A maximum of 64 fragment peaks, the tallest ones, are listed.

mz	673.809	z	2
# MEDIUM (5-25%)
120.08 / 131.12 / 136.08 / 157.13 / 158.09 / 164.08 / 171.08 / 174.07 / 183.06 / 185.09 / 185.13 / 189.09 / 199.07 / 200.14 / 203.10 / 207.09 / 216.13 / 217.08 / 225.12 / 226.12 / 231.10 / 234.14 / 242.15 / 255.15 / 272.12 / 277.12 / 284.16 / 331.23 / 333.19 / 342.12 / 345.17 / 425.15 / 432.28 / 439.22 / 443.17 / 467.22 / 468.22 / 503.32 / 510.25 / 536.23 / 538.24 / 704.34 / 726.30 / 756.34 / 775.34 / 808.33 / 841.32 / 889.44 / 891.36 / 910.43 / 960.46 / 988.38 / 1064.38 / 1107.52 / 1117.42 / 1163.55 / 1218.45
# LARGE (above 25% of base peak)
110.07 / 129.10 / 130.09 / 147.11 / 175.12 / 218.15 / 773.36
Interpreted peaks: {"147.11": "y_1 +K", "234.14": "y_2 +S", "510.25": "y_4 +FE", "129.10": "y_1-H2O", "130.09": "y_1-NH3", "216.13": "y_2-H2O", "345.17": "y_3-H2O", "120.08": "immonium F"}
Suggested sequence: KTEFDSEFESK
Assignment confidence: fairly confident, 90%
Also possible: none close
Molecular formula: C59H87N13O23 | Theoretical neutral mass: 1345.6038 Da | Cleavages seen: 3 of 10 | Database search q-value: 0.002

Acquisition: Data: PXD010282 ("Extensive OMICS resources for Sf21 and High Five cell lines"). Species in the dataset: Spodoptera frugiperda and Trichoplusia ni. Recorded for this sample: strain: Sf21; material: cells; extract: tryptic peptides, high pH reversed-phase prefractionated; method: MaxQuant Andromeda peak list, HCD FTMS. Proteolytic enzyme: trypsin. Peaks come from MaxQuant's processed lists, in which most multiply charged fragments are given as 1+.